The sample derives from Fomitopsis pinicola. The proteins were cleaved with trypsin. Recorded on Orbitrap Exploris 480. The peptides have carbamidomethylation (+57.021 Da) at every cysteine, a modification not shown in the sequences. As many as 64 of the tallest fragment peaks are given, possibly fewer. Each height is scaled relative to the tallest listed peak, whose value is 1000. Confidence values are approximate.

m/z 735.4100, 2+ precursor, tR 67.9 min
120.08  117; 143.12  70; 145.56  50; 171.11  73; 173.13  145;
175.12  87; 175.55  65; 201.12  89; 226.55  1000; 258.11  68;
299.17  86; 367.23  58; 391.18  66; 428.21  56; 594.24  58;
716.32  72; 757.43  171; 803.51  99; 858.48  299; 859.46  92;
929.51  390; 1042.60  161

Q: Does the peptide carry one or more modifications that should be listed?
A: No modifications to list.

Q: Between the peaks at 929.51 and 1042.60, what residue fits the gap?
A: Measured gap 113.09 versus residue mass 113.08: a match to leucine or isoleucine (L/I).

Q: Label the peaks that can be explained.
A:
y(9): 929.51
y(8): 858.48
y(7): 757.43
y(10): 1042.60
y(1): 175.12
b(3): 299.17
b(2): 171.11
a(2): 143.12
QE internal: 258.11
b(4): 428.21

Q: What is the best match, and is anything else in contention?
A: GLQELATGVLANQR (99%)

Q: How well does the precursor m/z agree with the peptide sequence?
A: Calculation gives m/z 735.4072, hence an error of +3.8 ppm.

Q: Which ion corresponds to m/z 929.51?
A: The ion y(9) accounts for m/z 929.51: the last 9 residues (ATGVLANQR), charge 1+.

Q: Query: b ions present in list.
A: b2, b3 and b4.

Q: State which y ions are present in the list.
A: y1, y7, y8, y9 and y10.